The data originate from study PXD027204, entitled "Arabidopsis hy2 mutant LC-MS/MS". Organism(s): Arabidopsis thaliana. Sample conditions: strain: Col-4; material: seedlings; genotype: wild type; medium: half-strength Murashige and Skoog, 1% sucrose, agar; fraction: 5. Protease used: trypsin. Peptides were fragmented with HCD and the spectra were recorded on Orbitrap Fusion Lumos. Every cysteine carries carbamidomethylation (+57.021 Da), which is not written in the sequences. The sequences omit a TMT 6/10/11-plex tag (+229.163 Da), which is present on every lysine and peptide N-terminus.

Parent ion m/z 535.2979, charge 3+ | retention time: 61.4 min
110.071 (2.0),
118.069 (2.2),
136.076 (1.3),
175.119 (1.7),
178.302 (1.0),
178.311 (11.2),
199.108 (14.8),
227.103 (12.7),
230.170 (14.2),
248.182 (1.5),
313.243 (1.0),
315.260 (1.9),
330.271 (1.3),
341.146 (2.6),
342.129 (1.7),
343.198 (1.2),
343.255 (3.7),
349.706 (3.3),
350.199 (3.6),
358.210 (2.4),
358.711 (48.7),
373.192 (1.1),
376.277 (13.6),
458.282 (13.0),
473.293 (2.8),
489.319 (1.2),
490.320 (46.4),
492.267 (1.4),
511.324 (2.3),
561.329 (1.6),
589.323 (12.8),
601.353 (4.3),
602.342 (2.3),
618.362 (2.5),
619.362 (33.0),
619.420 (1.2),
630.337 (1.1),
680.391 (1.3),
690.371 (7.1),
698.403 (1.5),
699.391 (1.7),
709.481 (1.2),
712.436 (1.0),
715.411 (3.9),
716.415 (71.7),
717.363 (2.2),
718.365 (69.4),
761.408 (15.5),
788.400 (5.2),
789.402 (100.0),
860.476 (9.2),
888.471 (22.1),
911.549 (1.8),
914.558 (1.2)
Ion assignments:
y1 +K 376.277
y2 +N 490.320
y3 +E 619.362
y4 +P 716.415
y4²⁺ 358.711
b1 +L 343.255
b2 +D 458.282
b3 +M 589.323
b4 +E 718.365
b5 +A 789.402
b6 +V 888.471
y2-NH3 473.293
y3-H2O 601.353
y3-NH3 602.342
y4-H2O 698.403
y4-NH3 699.391
y4-H2O²⁺ 349.706
y4-NH3²⁺ 350.199
a1 315.260
a3 561.329
a4 690.371
a5 761.408
a6 860.476
PE-CO internal 199.108
PE internal 227.103
PEN internal 341.146
cleaved tag 230.170
Match: LDMEAVPENK
Posterior probability: 99%
PTMs: only the fixed ones; Elemental formula: C64[13C]8H120N14[15N]2O22S; Mass error: +1.6 ppm; Intensity explained: 90%; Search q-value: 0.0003; Residues whose order the peaks leave open: none